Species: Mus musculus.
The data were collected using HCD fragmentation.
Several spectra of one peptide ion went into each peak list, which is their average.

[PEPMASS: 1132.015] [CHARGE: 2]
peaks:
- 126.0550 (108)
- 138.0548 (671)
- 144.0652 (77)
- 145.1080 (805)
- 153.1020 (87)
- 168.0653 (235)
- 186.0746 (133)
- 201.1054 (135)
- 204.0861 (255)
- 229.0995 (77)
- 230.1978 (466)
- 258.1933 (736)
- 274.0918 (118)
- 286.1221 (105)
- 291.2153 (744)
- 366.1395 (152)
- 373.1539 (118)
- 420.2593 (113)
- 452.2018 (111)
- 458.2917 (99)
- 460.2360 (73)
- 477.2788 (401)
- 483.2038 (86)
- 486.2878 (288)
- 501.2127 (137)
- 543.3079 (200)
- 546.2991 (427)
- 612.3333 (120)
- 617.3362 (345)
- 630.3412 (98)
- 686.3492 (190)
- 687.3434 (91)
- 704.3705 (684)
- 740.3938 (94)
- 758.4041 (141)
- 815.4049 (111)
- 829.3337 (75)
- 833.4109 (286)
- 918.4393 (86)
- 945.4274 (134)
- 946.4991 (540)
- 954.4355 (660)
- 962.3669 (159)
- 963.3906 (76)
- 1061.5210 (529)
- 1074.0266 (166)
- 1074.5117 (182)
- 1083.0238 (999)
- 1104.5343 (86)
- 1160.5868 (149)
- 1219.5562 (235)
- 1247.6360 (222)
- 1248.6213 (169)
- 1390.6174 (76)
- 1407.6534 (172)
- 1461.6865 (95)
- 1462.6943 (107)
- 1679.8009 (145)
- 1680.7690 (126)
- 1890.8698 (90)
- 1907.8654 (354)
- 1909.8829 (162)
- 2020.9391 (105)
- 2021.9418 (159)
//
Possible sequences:
1) (itraq4)-LPMGSQC(cam)SVDLESAS(ph)GEK(itraq4) (99%)
Modified residues: an iTRAQ 4-plex tag on the N-terminus, carbamidomethylation on C7, phosphorylation on S15 and an iTRAQ 4-plex tag on K18 | Cleavages seen: 12 of 17 | From protein: Tenascin (Tnc, Q80YX1) | Residues: 58-75 | Organism: Mus musculus | Stretches of unproven order: P2-M3, S8-V9, L11-E12, S13-S15
Marked peaks: 145.1080 (intact tag); 201.1054 (internal PM-CO); 229.0995 (internal PM); 230.1978 (a1); 258.1933 (b1); 286.1221 (internal PMG); 291.2153 (y1); 373.1539 (internal PMGS); 420.2593 (y2); 458.2917 (a3); 477.2788 (y3); 486.2878 (b3); 501.2127 (internal PMGSQ); 543.3079 (b4); 546.2991 (y4-H3PO4); 612.3333 (b5-H2O); 617.3362 (y5-H3PO4); 630.3412 (b5); 704.3705 (y6-H3PO4); 740.3938 (b6-H2O); 758.4041 (b6); 833.4109 (y7-H3PO4); 918.4393 (b7); 946.4991 (y8-H3PO4); 954.4355 (y17-H3PO4^2); 1061.5210 (y9-H3PO4); 1083.0238 (parent-H3PO4^2); 1104.5343 (b9); 1160.5868 (y10-H3PO4); 1219.5562 (b10); 1247.6360 (y11-H3PO4); 1248.6213 (y11-H3PO4 iso1); 1407.6534 (y12-H3PO4); 1461.6865 (b12); 1462.6943 (b12 iso1); 1907.8654 (y17-H3PO4)